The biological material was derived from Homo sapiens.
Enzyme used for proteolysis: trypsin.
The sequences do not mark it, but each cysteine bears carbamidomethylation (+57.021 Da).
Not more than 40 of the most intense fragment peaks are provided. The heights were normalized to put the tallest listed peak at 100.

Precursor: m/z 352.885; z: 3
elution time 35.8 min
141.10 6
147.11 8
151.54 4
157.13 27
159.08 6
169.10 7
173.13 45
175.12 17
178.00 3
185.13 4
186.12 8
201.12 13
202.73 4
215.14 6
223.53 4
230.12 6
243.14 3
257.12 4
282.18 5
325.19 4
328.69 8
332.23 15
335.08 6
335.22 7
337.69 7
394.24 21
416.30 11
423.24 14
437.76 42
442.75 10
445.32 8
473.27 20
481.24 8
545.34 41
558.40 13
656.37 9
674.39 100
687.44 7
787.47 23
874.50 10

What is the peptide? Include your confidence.
GVLLEEKLR (0.99)

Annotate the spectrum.
- y1, 175.12
- y3, 416.30
- y4, 545.34
- y5, 674.39
- y5++, 337.69
- y6, 787.47
- y6++, 394.24
- y5-H2O, 656.37
- y5-H2O++, 328.69
- int. LE-CO, 215.14
- int. LE, 243.14

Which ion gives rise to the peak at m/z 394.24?
It is y6++ at m/z 394.24: the last 6 residues (LEEKLR), charge 2+.

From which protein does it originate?
MICAL-like protein 1 (MICALL1, Q8N3F8), residues 702 to 710.

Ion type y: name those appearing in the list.
y1, y3, y4, y5 and y6.